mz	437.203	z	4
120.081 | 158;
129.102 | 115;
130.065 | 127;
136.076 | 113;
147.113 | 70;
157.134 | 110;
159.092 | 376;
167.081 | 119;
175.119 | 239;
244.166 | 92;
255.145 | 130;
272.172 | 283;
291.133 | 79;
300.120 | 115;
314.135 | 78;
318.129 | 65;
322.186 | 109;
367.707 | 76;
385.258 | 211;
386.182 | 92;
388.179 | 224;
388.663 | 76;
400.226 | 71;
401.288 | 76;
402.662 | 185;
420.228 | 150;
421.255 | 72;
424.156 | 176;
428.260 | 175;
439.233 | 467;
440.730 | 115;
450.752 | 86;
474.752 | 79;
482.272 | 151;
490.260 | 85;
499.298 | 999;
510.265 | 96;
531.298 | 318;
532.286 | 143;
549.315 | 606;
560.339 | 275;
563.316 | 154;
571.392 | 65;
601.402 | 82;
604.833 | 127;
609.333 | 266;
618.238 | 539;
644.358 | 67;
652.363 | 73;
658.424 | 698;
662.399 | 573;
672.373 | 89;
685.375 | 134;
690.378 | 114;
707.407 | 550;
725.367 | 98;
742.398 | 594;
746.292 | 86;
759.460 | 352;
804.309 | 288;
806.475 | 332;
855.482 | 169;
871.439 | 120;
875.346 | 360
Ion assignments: 175.119: y1 +R | 272.172: y2 +P | 385.258: y3 +L | 499.298: y4 +N | 685.375: y5 +W | 742.398: y6 +G | 871.439: y7 +E | 618.238: b7 | 804.309: b8 +W | 402.662: b8++ | 875.346: b9 +A | 255.145: y2-NH3 | 482.272: y4-NH3 | 725.367: y6-NH3 | 314.135: b3-H2O | 159.092: immonium W
Plausible peptides:
1) GHHGGGDWAEGWNLPR (confidence 0.99)
Mods: none
From protein: Glycosyl hydrolase family 13 catalytic domain-containing protein (PPAR00522_LOCUS14248, A0A7S0YJE6)
Location: 530-545
Observed mass: 1744.783 Da

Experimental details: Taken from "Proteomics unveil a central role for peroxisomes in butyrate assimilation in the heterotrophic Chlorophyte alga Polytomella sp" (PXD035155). The analysed material came from Polytomella sp. SAG 198.80. Sample conditions: strain: SAG 198.80; material: cells; medium: HBP medium with butyrate (1 gC/L); time: exponential growth phase. Proteins were subjected to digestion with trypsin. Spectrometer: Q Exactive HF.